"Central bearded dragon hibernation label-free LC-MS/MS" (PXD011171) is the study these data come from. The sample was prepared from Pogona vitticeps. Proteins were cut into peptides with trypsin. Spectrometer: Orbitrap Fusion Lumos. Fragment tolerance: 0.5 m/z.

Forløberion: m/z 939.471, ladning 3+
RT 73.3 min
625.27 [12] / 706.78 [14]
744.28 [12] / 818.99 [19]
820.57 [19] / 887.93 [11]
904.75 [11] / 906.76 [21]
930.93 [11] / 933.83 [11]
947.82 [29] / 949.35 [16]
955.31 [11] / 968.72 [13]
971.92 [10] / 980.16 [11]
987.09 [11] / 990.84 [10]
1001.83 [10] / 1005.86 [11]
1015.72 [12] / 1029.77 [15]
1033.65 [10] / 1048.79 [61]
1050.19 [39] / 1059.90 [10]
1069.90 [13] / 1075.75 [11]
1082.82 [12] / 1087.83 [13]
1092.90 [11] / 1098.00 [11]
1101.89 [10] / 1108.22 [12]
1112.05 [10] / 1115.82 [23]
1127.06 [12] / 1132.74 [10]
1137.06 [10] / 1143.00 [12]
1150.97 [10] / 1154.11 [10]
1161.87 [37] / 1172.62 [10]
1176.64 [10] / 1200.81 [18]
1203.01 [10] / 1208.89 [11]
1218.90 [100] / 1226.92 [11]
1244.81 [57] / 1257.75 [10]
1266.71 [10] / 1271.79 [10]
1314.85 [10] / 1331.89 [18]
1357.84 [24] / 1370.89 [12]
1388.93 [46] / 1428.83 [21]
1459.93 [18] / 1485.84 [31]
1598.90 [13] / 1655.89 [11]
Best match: YLTEHC(cam)TPLELAGLGLTELQELC(cam)R, probability 0.90
Mods: carbamidomethylation on C6 and carbamidomethylation on C23 | From protein: Troponin I, cardiac muscle (TNNI3, A0ABM5EI20) | Measured neutral mass: 2815.391 Da
Interpreted peaks:
625.27 [12] none / 706.78 [14] none
744.28 [12] none / 818.99 [19] none
820.57 [19] none / 887.93 [11] none
904.75 [11] none / 906.76 [21] none
930.93 [11] none / 933.83 [11] precursor-18(3+)
947.82 [29] y7 or y17-18(2+) / 949.35 [16] none
955.31 [11] none / 968.72 [13] none
971.92 [10] none / 980.16 [11] none
987.09 [11] none / 990.84 [10] none
1001.83 [10] none / 1005.86 [11] none
1015.72 [12] none / 1029.77 [15] none
1033.65 [10] none / 1048.79 [61] y8
1050.19 [39] none / 1059.90 [10] none
1069.90 [13] none / 1075.75 [11] none
1082.82 [12] none / 1087.83 [13] none
1092.90 [11] none / 1098.00 [11] none
1101.89 [10] none / 1108.22 [12] none
1112.05 [10] none / 1115.82 [23] b9
1127.06 [12] none / 1132.74 [10] none
1137.06 [10] none / 1143.00 [12] none
1150.97 [10] none / 1154.11 [10] none
1161.87 [37] y9 / 1172.62 [10] none
1176.64 [10] none / 1200.81 [18] y10-18
1203.01 [10] none / 1208.89 [11] none
1218.90 [100] y10 / 1226.92 [11] none
1244.81 [57] b10 / 1257.75 [10] none
1266.71 [10] none / 1271.79 [10] none
1314.85 [10] y11-17 / 1331.89 [18] y11
1357.84 [24] b11 / 1370.89 [12] none
1388.93 [46] y12 / 1428.83 [21] b12
1459.93 [18] y13 / 1485.84 [31] b13
1598.90 [13] b14 / 1655.89 [11] b15